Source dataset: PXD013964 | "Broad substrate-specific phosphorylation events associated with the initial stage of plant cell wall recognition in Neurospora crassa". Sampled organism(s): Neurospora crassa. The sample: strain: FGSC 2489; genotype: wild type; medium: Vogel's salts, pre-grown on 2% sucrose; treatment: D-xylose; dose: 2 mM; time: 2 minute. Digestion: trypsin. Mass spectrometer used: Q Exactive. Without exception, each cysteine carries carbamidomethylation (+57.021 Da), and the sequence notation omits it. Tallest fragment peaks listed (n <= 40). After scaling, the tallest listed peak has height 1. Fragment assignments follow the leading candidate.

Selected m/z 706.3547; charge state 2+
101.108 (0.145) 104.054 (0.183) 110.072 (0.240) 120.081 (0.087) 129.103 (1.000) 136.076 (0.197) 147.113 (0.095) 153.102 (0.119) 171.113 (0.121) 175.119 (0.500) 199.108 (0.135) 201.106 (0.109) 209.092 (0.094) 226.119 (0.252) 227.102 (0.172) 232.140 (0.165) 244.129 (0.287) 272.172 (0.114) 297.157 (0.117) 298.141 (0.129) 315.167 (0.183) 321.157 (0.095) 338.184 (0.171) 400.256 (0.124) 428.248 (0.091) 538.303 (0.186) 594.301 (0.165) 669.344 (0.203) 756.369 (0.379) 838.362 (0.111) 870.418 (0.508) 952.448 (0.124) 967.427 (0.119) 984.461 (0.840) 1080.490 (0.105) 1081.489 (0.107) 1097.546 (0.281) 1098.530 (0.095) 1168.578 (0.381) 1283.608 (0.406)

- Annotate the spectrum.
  {"a1": 101.108, "immonium M": 104.054, "immonium Y": 136.076, "y1": 175.119, "b2-H2O": 226.119, "b2-NH3": 227.102, "b2": 244.129, "b3-H2O": 297.157, "b3-NH3": 298.141, "b3": 315.167, "y2-NH3": 321.157, "y2": 338.184, "a4": 400.256, "b4": 428.248, "y4": 538.303, "y5": 669.344, "y6": 756.369, "y7": 870.418, "y8-NH3": 967.427, "y8": 984.461, "y9": 1097.546, "y10": 1168.578, "y11": 1283.608}

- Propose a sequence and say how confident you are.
  KDALNNSMSLYR (99%)

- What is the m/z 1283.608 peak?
  Ion y11 is the peak at m/z 1283.608: the last 11 residues (DALNNSMSLYR), charge 1+.

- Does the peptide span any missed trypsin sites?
  Yes: after K1 (1 in all).